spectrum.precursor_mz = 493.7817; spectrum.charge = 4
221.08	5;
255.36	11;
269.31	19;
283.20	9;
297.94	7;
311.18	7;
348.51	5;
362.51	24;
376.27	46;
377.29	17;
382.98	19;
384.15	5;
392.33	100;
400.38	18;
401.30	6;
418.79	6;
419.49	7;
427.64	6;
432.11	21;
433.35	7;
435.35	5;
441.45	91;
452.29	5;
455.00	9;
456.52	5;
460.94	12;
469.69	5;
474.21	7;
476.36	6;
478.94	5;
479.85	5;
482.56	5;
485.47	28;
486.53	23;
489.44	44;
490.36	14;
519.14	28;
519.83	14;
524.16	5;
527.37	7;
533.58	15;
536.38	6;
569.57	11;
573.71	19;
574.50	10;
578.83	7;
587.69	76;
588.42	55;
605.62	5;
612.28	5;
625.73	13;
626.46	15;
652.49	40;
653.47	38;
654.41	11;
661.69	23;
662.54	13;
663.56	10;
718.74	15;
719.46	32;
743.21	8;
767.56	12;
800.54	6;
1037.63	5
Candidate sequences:
1) [TMT6plex]-LGHGELAEHFYLK[TMT6plex]: near certain, 99%
Molecular formula: C87[13C]8H144N20[15N]2O23; Monoisotopic mass: 1971.0984 Da; Precursor mass error: -0.3 ppm; Share of listed intensity explained: 41%; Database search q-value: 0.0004; Protein match: SH3 domain and tetratricopeptide repeat-containing protein 1 (SH3TC1, Q8TE82); Residues: 1205-1217; Organism: Homo sapiens; Measured neutral mass: 1971.098 Da; Residues the ladder does not order: L1-G2, E8-H9
Ions assigned:
b9+++: 392.33
b9++: 587.69
y1: 376.27
y2: 489.44
y3: 652.49
b5++: 362.51
b3++: 269.31
b2: 400.38
y1 iso1: 377.29
y6++: 533.58
y10++: 718.74
y2 iso1: 490.36
y8++: 625.73
b4++: 297.94
b6++: 418.79
b2 iso1: 401.30

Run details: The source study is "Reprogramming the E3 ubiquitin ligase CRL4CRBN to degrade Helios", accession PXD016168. Biological source: Homo sapiens. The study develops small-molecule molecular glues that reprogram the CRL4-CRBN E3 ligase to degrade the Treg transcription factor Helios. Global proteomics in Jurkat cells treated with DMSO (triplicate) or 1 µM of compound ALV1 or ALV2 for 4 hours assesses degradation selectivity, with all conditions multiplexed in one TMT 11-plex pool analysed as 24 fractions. Sample conditions: run type: fraction series; strain: Jurkat; material: cells; health: T-cell acute lymphoblastic leukemia cell line; time: 4 hours; tmt channels: vehicle (DMSO) x3, ALV1 1 µM, ALV2 1 µM; fraction: 21. The protein sample was treated with trypsin for digestion. Acquired on Orbitrap Fusion Lumos with CID. Fragment masses are of low resolution, good to about 0.5 m/z.